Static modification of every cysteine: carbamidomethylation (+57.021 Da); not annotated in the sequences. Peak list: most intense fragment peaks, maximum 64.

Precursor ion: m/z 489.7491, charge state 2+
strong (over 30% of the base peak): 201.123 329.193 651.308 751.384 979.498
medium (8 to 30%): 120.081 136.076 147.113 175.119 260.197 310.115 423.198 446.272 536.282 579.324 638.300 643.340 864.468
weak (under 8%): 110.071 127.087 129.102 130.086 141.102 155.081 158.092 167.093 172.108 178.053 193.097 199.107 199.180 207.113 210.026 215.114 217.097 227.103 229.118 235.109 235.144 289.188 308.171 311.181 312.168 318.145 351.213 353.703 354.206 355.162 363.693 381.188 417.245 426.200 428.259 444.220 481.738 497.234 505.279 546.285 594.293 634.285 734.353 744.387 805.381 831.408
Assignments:
m/z 147.113: y1
m/z 289.188: y3
m/z 417.245: y4
m/z 546.285: y5
m/z 643.340: y6
m/z 744.387: y7
m/z 831.408: y8
m/z 235.109: b2
m/z 129.102: y1-H2O
m/z 130.086: y1-NH3
m/z 201.123: y2-NH3
m/z 363.693: y7-H2O^2
m/z 217.097: b2-H2O
m/z 318.145: b3-H2O
m/z 207.113: a2
m/z 120.081: immonium F
Call: FSTPEQAAK
Certainty: 99%
Competing matches: nothing close
Modifications: none
Formula: C43H67N11O15
Intensity explained: 21%
Backbone bonds with an ion: 7 of 8
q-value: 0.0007
From protein: Heterogeneous nuclear ribonucleoprotein L (Hnrnpl, Q8R081)
Position in protein: 482-490
Stretches of unproven order: none

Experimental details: Organism: Mus musculus. Experimental condition: strain: EGFP-SSC cell line; material: spermatogonial stem cell lysate; treatment: H3S10ph peptide bait; time: 48 h differentiation co-culture; extract: biotin-streptavidin peptide pull-down, on-bead digest. The proteins were cleaved with trypsin. The instrument in this experiment was Orbitrap Fusion Lumos. Charge deconvolution was applied to those fragments whose charge was readable.